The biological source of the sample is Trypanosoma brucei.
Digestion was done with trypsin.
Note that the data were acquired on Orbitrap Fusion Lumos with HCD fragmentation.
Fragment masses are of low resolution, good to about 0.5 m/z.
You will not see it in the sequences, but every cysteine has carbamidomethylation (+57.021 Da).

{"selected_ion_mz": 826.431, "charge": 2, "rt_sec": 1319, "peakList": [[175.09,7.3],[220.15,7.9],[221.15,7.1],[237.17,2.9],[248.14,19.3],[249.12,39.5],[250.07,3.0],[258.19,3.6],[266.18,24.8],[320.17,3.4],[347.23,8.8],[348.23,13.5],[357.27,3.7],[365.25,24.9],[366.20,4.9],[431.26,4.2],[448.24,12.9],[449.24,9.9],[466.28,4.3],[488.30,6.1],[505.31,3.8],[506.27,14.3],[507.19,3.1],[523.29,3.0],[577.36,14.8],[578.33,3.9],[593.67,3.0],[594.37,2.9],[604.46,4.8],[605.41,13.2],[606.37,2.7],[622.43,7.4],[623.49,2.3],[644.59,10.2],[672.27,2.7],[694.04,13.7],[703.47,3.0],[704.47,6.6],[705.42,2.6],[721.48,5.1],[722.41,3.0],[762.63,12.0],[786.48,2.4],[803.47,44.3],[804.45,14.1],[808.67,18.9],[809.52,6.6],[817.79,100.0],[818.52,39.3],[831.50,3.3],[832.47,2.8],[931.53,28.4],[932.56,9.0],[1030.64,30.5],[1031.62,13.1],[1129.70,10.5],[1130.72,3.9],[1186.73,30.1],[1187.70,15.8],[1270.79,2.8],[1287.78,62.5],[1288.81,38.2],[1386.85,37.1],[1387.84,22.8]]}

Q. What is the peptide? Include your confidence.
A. {"QHVTGVVKPEESGER": 0.99}

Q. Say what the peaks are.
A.
175.09	y1+
577.36	y5+
803.47	y7+
931.53	y8+
1030.64	y9+
1129.70	y10+
1186.73	y11+
1287.78	y12+
644.59	y12++
1386.85	y13+
694.04	y13++
762.63	y14++
266.18	b2+
365.25	b3+
523.29	b5+
622.43	b6+
721.48	b7+
431.26	y4-NH3+
786.48	y7-NH3+
1270.79	y12-NH3+
248.14	b2-H2O+
249.12	b2-NH3+
347.23	b3-H2O+
348.23	b3-NH3+
505.31	b5-H2O+
506.27	b5-NH3+
604.46	b6-H2O+
605.41	b6-NH3+
703.47	b7-H2O+
704.47	b7-NH3+
831.50	b8-H2O+
448.24	y4+ or b4-H2O+
817.79	parent-H2O++
366.20	b3+ isotope
507.19	b5-NH3+ isotope
578.33	y5+ isotope
606.37	b6-NH3+ isotope
623.49	b6+ isotope
705.42	b7-NH3+ isotope
722.41	b7+ isotope
804.45	y7+ isotope
932.56	y8+ isotope
1031.62	y9+ isotope
1130.72	y10+ isotope
1288.81	y12+ isotope
1387.84	y13+ isotope